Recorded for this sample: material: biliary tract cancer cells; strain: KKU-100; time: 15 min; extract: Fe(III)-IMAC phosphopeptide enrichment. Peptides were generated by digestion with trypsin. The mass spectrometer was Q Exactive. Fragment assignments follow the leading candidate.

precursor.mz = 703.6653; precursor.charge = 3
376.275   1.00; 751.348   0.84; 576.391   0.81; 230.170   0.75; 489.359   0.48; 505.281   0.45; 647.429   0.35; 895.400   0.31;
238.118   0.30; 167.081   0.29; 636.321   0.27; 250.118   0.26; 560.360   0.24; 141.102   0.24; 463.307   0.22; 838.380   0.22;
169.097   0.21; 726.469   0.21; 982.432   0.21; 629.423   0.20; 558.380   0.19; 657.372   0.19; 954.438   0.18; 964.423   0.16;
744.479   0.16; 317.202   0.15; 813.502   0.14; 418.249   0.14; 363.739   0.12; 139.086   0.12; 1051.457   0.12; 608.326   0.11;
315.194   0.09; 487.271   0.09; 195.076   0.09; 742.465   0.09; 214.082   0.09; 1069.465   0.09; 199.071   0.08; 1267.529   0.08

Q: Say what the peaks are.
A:
PA-28 internal: 141.102
PA internal: 169.097
cleaved tag: 230.170
b1: 317.202
y5-18^2+: 363.739
y1: 376.275
b2: 418.249
b3-18: 487.271
y2: 489.359
b3: 505.281
y3-18: 558.380
y3: 576.391
a4: 608.326
y4-18: 629.423
b4: 636.321
y4: 647.429
y5-18: 726.469
y5: 744.479
b5: 751.348
y6-98: 813.502
b6: 838.380
b7: 895.400
a8: 954.438
b8-18: 964.423
b8: 982.432
b9-18: 1051.457
b9: 1069.465
b11-98: 1267.529

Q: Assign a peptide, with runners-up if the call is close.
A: (tmt)-STSMDSGSSES(ph)PASLK(tmt)
Reliability: 0.98

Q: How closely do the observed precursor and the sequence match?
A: Error -0.5 ppm vs. calculated m/z 703.6656.

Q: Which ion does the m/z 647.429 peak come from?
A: What appears at m/z 647.429 is y4, namely the last 4 residues (ASLK), charge 1+.

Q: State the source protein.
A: Intersectin-1 (ITSN1, Q15811), residues 976 to 991.